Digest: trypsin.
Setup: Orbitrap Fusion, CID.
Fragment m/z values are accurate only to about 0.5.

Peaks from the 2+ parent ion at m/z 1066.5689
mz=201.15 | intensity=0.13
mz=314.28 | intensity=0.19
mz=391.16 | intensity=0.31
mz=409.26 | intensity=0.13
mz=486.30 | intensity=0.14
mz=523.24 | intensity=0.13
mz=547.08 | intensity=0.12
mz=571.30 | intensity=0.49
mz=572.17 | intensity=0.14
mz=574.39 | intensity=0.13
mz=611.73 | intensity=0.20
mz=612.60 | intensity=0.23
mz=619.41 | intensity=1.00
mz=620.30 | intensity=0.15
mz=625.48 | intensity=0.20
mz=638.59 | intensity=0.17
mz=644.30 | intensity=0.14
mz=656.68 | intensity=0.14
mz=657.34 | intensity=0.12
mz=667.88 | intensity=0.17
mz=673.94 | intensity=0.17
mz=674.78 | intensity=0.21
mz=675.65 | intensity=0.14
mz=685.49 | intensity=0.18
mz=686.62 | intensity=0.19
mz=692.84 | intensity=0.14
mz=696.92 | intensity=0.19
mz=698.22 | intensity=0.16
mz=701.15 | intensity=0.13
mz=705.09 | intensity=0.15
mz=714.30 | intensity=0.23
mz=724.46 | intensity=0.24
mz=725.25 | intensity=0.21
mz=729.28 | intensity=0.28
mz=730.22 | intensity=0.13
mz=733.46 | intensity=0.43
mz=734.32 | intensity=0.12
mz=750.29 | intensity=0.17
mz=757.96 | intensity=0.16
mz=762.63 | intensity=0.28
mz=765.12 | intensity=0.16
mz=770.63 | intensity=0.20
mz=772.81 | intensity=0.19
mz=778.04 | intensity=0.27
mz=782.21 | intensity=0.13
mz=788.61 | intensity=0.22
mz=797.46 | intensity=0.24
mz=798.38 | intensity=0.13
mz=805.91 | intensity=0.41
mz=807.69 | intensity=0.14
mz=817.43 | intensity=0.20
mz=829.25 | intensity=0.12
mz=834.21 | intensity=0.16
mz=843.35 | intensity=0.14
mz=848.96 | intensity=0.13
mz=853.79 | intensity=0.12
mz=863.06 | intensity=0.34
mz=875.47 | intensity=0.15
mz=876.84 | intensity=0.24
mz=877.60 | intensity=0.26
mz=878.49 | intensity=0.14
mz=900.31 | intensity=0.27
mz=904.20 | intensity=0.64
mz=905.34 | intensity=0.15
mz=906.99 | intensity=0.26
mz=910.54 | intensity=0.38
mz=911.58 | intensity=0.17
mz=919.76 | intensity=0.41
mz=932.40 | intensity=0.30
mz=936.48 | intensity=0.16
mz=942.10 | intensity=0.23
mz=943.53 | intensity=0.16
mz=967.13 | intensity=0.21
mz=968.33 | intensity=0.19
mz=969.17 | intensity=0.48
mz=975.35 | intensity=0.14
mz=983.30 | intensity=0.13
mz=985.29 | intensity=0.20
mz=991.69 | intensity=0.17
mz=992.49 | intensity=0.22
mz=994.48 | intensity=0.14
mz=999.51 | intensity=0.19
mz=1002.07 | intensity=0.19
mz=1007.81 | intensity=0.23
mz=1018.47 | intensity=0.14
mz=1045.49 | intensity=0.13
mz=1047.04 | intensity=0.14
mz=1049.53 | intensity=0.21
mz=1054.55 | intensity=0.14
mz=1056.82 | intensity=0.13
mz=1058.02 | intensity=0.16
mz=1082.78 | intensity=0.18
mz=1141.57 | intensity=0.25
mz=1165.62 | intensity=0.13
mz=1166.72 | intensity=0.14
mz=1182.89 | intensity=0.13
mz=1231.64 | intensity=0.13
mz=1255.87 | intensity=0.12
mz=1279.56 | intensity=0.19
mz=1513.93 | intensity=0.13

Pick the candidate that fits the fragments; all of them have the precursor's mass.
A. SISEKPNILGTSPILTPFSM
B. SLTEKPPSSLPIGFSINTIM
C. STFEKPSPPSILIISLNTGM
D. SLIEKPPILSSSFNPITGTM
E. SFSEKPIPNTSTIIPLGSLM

Final answer: D, SLIEKPPILSSSFNPITGTM.

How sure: almost certain
Peak assignments:
- 201.15: b2
- 314.28: b3
- 391.16: y4-H2O
- 409.26: y4
- 571.30: b5
- 572.17: b5 13C
- 619.41: y6
- 620.30: y6 13C
- 733.46: y7
- 734.32: y7 13C
- 805.91: b15 2+
- 991.69: b9
- 1054.55: y10
- 1141.57: y11
- 1165.62: b11
- 1513.93: b14